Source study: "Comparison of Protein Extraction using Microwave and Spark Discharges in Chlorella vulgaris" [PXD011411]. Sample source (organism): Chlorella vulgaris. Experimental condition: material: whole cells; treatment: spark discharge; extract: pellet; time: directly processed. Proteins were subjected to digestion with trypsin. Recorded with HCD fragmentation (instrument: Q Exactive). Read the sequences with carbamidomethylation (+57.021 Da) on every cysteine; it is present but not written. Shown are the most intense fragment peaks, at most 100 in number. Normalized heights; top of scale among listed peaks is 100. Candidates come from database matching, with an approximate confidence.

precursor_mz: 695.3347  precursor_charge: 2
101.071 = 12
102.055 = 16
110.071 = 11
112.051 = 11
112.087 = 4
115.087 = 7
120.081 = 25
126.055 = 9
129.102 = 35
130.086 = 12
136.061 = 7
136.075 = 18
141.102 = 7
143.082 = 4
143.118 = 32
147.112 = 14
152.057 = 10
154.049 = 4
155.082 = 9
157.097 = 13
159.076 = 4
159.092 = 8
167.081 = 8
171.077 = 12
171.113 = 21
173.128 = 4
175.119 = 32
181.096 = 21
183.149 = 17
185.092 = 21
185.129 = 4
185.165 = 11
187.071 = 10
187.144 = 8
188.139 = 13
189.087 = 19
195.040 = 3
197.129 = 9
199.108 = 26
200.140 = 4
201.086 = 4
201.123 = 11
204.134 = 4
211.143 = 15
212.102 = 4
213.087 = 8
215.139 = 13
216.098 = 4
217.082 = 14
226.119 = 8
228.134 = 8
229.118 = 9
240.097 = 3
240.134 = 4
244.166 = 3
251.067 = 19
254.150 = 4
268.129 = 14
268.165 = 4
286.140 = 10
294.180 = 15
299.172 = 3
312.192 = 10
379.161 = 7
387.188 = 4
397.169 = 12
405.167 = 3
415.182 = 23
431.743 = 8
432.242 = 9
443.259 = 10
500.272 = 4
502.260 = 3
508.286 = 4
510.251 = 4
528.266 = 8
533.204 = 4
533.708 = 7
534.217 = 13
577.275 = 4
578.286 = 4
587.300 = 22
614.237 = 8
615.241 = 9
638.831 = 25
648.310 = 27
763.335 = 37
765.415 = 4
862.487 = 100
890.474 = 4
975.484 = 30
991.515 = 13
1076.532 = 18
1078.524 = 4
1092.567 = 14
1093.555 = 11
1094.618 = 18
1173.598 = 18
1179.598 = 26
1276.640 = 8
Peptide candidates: {"SEPTLVDASWER": "99%"}
Mods: none; Formula: C60H92N16O22; Backbone bonds with an ion: 8 of 11; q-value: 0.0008; Observed mass: 1388.655 Da; Order taken from the database: S1-E2, S9-E11
Identified fragments: y6 (763.34); y1 (175.12); y8 (975.48); y5 (648.31); b4 (415.18); y10++ (587.30); a2 (189.09); y9 (1076.53); y10 (1173.60); imm. E (102.06); int. PTL-H2O (294.18); b2 (217.08); b4-H2O (397.17); a3 (286.14); int. PTL (312.19); imm. W (159.09); b5 (528.27); y4 (577.28); b5-H2O (510.25); a4 (387.19); imm. R-NH3 (112.09); a5 (500.27); y10-H2O++ (578.29)